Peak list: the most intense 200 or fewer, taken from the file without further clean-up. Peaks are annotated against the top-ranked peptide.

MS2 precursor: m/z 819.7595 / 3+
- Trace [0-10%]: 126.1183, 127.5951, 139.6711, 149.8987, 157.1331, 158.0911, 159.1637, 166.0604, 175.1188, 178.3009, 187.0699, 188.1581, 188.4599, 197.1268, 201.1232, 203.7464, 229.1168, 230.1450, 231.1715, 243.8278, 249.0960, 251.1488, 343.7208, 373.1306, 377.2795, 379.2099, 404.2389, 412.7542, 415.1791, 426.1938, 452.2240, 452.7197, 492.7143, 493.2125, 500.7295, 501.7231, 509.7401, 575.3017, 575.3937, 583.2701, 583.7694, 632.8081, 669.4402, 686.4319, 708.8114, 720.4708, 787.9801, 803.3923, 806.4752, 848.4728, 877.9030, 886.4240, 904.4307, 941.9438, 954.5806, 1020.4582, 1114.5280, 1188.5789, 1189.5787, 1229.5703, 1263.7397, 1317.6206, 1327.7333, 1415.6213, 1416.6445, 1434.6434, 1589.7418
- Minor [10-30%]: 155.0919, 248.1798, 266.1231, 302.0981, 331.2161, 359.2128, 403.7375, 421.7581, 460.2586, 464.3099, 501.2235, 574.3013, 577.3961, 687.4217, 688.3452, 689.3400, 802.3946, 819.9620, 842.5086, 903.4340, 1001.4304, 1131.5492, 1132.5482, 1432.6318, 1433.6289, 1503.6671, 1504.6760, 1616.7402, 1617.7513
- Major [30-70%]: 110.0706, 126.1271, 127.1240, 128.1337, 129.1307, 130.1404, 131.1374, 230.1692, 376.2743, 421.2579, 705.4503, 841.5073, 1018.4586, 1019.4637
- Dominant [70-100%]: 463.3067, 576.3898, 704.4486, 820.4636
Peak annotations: 376.2743 y1 +K(+229.16) | 463.3067 y2 +S | 576.3898 y3 +L | 704.4486 y4 +Q | 841.5073 y5 +H | 421.2579 y5 2+ | 954.5806 y6 +I | 359.2128 b1 +(+229.16)-E | 460.2586 b2 +T | 574.3013 b3 +N | 688.3452 b4 +N | 802.3946 b5 +N | 903.4340 b6 +T | 1018.4586 b7 +D | 1131.5492 b8 +L | 1188.5789 b9 +G | 1317.6206 b10 +E | 1432.6318 b11 +D | 1503.6671 b12 +A | 1616.7402 b13 +I | 686.4319 y4-H2O | 687.4217 y4-NH3 | 343.7208 y4-H2O 2+ | 1001.4304 b7-NH3 | 1114.5280 b8-NH3 | 1415.6213 b11-NH3 | 331.2161 a1 | 187.0699 internal GE | 201.1232 internal LS | 229.1168 internal DL | 251.1488 internal IH | 266.1231 internal HQ | 302.0981 internal GED | 379.2099 internal IHQ | 415.1791 internal DLGE | 110.0706 immonium H | 230.1692 tag ion | 126.1183 tag reporter | 126.1271 tag reporter | 127.1240 tag reporter | 128.1337 tag reporter | 129.1307 tag reporter | 130.1404 tag reporter | 131.1374 tag reporter | 231.1715 tag ion iso1 | 377.2795 y1 iso1 | 421.7581 y5 2+ iso1 | 464.3099 y2 iso1 | 575.3017 b3 iso1 | 577.3961 y3 iso1 | 705.4503 y4 iso1 | 803.3923 b5 iso1 | 842.5086 y5 iso1 | 904.4307 b6 iso1 | 1019.4637 b7 iso1 | 1020.4582 b7 iso2 | 1132.5482 b8 iso1 | 1189.5787 b9 iso1 | 1433.6289 b11 iso1 | 1434.6434 b11 iso2 | 1504.6760 b12 iso1 | 1617.7513 b13 iso1
Top hit: (+229.16)-ETNNNTDLGEDAIHQLSK(+229.16) (almost certain, 99%)
Modified residues: a TMT 6/10/11-plex tag on the N-terminus and a TMT 6/10/11-plex tag on K18; Elemental formula: C97[13C]8H171N27[15N]2O38; Calculated mass: 2456.2549 Da; Precursor error: +0.7 ppm; Intensity explained: 78%; Bonds covered: 17 of 17; Source protein: WD repeat-containing protein 75 (Wdr75, Q3U821); Residues: 793-810; Protein's organism: Mus musculus; Precursor neutral mass: 2456.257 Da

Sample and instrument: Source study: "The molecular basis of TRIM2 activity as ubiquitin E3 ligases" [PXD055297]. The study covers Homo sapiens and Mus musculus. Sample details: method: TMT isobaric labelling, high pH reversed-phase fractionation, nanoLC-MS/MS DDA; fraction: fraction 7. Proteolytic enzyme: trypsin. Fragmentation was done with HCD.